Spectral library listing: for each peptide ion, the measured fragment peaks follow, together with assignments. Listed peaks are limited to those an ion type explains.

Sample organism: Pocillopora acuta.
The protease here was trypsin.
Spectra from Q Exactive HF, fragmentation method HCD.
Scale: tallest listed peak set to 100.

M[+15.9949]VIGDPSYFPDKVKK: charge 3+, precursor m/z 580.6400
120.08   55 <immonium F>
129.10   100 <y1-H2O+>
130.09   12 <y1-NH3+>
136.08   54 <immonium Y>
147.11   16 <y1+>
219.12   35 <a2+>
247.11   12 <b2+>
360.20   7 <b3+>
604.84   29 <y10++>
652.33   7 <b7-CH4SO+>
690.87   6 <y12++>
691.37   7 <y12++ iso1>
714.45   29 <y6+>
747.40   10 <y13++>
861.54   12 <y7+>
1024.59   7 <y8+>
Posterior probability: 0.99